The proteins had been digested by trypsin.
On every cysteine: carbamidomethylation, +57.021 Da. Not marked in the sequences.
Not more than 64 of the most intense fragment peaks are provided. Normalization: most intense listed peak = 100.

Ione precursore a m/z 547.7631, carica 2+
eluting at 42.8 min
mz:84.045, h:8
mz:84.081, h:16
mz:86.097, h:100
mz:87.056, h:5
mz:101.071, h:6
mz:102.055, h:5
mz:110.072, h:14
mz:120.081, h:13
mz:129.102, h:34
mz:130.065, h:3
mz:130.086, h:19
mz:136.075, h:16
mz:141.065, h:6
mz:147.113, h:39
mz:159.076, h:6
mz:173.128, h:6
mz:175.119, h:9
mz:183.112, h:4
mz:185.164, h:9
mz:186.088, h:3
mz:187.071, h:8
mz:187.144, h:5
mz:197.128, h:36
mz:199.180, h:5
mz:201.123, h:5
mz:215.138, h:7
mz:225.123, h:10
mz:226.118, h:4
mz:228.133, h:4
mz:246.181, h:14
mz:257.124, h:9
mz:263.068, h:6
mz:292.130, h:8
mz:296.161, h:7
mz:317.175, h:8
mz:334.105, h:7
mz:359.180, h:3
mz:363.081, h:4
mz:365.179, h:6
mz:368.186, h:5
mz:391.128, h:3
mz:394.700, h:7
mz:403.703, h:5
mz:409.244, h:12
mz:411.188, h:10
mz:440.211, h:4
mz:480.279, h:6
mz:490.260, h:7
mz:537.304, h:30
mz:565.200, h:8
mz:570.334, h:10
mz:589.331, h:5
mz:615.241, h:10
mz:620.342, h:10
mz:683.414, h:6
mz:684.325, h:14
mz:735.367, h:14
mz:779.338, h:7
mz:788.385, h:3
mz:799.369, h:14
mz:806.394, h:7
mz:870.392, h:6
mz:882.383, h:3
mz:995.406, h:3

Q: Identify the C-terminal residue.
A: It is lysine (K).

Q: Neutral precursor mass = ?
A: Computed: 1093.512 Da. Method: (m/z − 1.00728) × 2.

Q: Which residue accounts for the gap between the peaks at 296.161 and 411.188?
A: That is a gap of 115.027, so it matches aspartate (D) (residue mass 115.027).

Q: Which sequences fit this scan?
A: [Gln->pyro-Glu]-QIADM[Oxidation]GAYVK - 0.99

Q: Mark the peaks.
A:
mz,ion
84.045,a1+
84.081,immonium K-NH3
86.097,immonium L/I
101.071,immonium Q
129.102,y1-H2O+
130.086,y1-NH3+
136.075,immonium Y
147.113,y1+
159.076,int(AD-CO)
187.071,int(AD)
197.128,a2+
225.123,b2+
246.181,y2+
263.068,int(DM[Oxidation])
292.130,int(GAY)
296.161,b3+
334.105,int(ADM[Oxidation])
391.128,int(ADM[Oxidation]G)
409.244,y3+
411.188,b4+
480.279,y4+
537.304,y5+
615.241,b6+
620.342,y6-CH4SO+
735.367,y7-CH4SO+
799.369,y7+
870.392,y8+

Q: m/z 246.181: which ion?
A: m/z 246.181 is identified as y2+, representing the last 2 residues (VK), charge 1+.

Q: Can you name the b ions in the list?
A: b2, b3, b4 and b6.

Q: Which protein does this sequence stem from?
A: Eukaryotic translation initiation factor 2 subunit alpha (SMACR_00938, A0A8S8ZPQ3), residues 26 to 35.

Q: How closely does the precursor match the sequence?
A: The theoretical value, m/z 547.7630, yields a relative error of +0.2 ppm.